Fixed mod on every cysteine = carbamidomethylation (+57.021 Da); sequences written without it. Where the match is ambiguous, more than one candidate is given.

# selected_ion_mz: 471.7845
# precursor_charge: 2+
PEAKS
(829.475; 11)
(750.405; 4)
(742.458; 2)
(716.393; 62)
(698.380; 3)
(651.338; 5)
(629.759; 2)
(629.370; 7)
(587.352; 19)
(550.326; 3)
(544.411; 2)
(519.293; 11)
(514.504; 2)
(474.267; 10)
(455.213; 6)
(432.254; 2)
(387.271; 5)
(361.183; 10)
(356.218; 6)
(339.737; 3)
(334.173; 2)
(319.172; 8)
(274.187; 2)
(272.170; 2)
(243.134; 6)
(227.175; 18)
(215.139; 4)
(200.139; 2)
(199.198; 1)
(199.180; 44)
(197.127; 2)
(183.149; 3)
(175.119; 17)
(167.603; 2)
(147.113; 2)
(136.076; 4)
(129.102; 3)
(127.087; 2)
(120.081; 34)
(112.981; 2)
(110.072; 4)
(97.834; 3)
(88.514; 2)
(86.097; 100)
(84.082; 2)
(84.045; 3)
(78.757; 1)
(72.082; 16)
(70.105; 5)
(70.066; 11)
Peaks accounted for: 86.097 imm. L/I; 716.393 y6; 199.180 a2; 587.352 y5; 227.175 b2; 175.119 y1; 829.475 y7; 361.183 y3; 474.267 y4; 243.134 int LE; 356.218 b3; 215.139 int LE-CO; 84.045 imm. E-H2O; 698.380 y6-H2O
Putative IDs:
#1 LLELLGER (50%)
#2 LLELIGER (50%)
These differ only by I and L, which have the same mass.

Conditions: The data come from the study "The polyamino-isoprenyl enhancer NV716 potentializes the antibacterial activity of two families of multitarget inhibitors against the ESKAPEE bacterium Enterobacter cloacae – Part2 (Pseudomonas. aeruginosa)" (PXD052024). Sample origin: Pseudomonas aeruginosa BWHPSA046. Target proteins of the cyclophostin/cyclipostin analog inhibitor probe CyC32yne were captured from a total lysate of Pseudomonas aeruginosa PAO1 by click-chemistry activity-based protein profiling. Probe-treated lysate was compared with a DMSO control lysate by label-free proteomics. Sample details: strain: PAO1; material: total cell lysate; extract: streptavidin enrichment of desthiobiotin-clicked proteins. The protease used was trypsin. The instrument was Q Exactive Plus. The peak lists were processed by MaxQuant, which moves fragments of known charge to their 1+ m/z.